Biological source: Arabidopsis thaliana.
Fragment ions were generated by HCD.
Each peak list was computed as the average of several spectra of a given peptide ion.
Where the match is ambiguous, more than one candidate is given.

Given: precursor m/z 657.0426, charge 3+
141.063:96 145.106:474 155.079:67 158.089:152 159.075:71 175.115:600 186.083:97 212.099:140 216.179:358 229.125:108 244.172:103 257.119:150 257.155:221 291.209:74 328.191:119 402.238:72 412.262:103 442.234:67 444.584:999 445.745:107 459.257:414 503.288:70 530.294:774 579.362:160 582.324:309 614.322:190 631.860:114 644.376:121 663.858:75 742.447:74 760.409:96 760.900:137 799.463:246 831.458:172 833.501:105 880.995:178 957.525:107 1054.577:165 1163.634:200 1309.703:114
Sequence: (+144.10)-VM(+15.99)LRPASPGTGVIAGGAVR
Assignment confidence: 99%
Close rivals: -
Share of listed intensity explained: 63%; Protein match: Small ribosomal subunit protein uS5c (rps5, P93014); Species: Arabidopsis thaliana; Order not shown by the fragments: M2-R4, P5-S7, G9-T10, G16-V18
Ions assigned:
141.063 96 internal-AS-H2O
145.106 474 cleaved tag
155.079 67 internal-PG
158.089 152 y1-NH3
159.075 71 internal-AS
175.115 600 y1
186.083 97 internal-AGG
212.099 140 unassigned
216.179 358 a1
229.125 108 unassigned
244.172 103 b1
257.119 150 internal-AGGA
257.155 221 y2-NH3
291.209 74 unassigned
328.191 119 y3-NH3
402.238 72 y4
412.262 103 unassigned
442.234 67 y5-NH3
444.584 999 unassigned
445.745 107 unassigned
459.257 414 y5
503.288 70 unassigned
530.294 774 y6
579.362 160 unassigned
582.324 309 unassigned
614.322 190 b11++
631.860 114 unassigned
644.376 121 unassigned
663.858 75 b12++
742.447 74 y8
760.409 96 unassigned
760.900 137 unassigned
799.463 246 y9
831.458 172 unassigned
833.501 105 unassigned
880.995 178 unassigned
957.525 107 y11
1054.577 165 y12
1163.634 200 b11-CH4SO
1309.703 114 y15